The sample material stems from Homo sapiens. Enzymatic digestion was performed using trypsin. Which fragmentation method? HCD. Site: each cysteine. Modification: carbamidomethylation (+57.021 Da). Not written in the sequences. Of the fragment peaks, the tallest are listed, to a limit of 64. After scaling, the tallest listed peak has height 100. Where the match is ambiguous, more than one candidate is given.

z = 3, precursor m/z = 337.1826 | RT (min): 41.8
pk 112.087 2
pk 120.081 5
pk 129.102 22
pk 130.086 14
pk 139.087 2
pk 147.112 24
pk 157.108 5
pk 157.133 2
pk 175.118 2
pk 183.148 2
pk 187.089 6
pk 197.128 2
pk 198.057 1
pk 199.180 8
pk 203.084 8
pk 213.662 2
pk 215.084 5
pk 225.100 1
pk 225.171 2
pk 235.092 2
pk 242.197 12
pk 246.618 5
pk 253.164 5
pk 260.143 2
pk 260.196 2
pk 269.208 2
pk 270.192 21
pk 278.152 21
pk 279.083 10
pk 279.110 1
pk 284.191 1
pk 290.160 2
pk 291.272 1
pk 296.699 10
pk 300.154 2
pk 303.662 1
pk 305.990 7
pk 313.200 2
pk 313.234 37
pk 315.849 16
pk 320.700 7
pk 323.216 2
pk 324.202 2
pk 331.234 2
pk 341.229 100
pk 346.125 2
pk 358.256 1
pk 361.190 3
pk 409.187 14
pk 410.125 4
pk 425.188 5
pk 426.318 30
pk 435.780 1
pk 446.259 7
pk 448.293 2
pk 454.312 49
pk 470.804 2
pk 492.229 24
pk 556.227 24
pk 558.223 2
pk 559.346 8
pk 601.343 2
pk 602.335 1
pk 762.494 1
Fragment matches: 147.112 y1 +K | 278.152 y2 +M | 556.227 y4 +M(ox)M | 270.192 b2 +RL | 341.229 b3 +A | 454.312 b4 +I | 601.343 b5 +M(ox) | 129.102 y1-H2O | 130.086 y1-NH3 | 260.143 y2-H2O | 492.229 y4-CH4SO | 253.164 b2-NH3 | 323.216 b3-H2O | 324.202 b3-NH3 | 242.197 a2 | 313.234 a3 | 426.318 a4 | 315.849 parent-CH4SO+++ | 279.083 int. M(ox)M | 410.125 int. M(ox)MM | 112.087 imm. R-NH3
Peptide: RLAIM(ox)MMK, possible / RLAIMM(ox)MK, possible
Source protein: Pescadillo homolog (PES1, O00541)
Taxon: Homo sapiens